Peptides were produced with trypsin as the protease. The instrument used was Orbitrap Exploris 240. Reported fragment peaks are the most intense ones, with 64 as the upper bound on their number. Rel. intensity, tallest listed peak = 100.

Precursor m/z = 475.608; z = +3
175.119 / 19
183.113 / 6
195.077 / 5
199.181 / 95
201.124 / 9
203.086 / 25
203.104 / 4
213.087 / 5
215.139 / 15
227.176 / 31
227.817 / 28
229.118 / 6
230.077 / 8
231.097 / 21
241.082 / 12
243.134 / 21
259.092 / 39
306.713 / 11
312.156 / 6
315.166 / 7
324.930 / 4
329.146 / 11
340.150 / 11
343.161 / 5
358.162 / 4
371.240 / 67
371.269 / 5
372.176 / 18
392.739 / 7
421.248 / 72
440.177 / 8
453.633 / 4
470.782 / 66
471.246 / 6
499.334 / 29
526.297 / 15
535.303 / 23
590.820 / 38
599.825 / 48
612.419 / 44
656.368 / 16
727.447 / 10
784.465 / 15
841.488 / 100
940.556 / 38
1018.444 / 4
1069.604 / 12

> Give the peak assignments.
- y1 +R, 175.119
- y3 +PV, 371.240
- y4 +K, 499.334
- y5 +I, 612.419
- y5^2+, 306.713
- y6 +D, 727.447
- y7 +G, 784.465
- y7^2+, 392.739
- y8 +G, 841.488
- y8^2+, 421.248
- y9 +V, 940.556
- y9^2+, 470.782
- y10 +E, 1069.604
- y10^2+, 535.303
- y11^2+ +E, 599.825
- y12^2+ +L, 656.368
- b2 +LL, 227.176
- y10-H2O^2+, 526.297
- y11-H2O^2+, 590.820
- a2, 199.181
- int. EV-CO, 201.124
- int. LE-CO, 215.139
- int. EV, 229.118
- int. GGD, 230.077
- int. EE-CO, 231.097
- int. EE-H2O, 241.082
- int. LE, 243.134
- int. EE, 259.092
- int. VGGD, 329.146
- int. EEV-H2O, 340.150
- int. EVGG, 343.161
- int. EEV, 358.162
- int. LEE, 372.176
- int. LEEV, 471.246

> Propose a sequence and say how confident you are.
LLEEVGGDIKPVR (prob. 0.99)

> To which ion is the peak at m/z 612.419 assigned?
Peak m/z 612.419 -> y5: the last 5 residues (IKPVR), charge 1+.

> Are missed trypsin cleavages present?
There are none.

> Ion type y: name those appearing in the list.
y1, y3, y4, y5, y6, y7, y8, y9, y10, y11 and y12.

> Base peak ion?
m/z 841.488 corresponds to y8, i.e. the last 8 residues (GGDIKPVR), charge 1+.